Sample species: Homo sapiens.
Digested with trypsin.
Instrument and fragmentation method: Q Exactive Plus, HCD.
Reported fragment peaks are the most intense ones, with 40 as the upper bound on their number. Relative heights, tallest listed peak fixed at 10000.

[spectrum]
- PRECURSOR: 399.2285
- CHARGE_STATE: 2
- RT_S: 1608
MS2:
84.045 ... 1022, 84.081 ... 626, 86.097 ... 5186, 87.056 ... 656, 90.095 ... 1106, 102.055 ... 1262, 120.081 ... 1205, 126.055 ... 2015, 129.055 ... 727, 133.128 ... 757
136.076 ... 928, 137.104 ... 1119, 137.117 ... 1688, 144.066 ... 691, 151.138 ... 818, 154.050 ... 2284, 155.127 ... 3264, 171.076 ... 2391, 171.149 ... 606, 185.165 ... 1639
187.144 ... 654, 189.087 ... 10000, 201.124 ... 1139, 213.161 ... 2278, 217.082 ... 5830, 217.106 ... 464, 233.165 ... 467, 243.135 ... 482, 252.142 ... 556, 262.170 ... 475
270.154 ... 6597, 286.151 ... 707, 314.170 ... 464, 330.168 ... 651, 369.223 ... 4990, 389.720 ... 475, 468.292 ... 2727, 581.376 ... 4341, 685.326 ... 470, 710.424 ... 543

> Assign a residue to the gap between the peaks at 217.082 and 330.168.
Gap of 113.086 observed, consistent with residue mass 113.084 for leucine or isoleucine (L/I).

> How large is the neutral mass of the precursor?
Result 796.442 Da; calc: (m/z − 1.00728) × 2.

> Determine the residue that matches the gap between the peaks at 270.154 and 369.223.
Subtraction gives 99.069, which matches the residue mass of valine (V) (99.068).

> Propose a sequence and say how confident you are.
#1 SELVVDK[Label:13C(6)15N(2)] 0.99

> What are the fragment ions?
155.127 is y1 +K[Label:13C(6)15N(2)]; 270.154 is y2 +D; 369.223 is y3 +V; 468.292 is y4 +V; 581.376 is y5 +L; 710.424 is y6 +E; 217.082 is b2 +SE; 330.168 is b3 +L; 137.117 is y1-18; 252.142 is y2-18; 189.087 is a2; 185.165 is internal LV-28; 213.161 is internal LV; 243.135 is internal EL; 314.170 is internal VVD; 84.045 is imm. E-18; 86.097 is imm. L/I; 102.055 is imm. E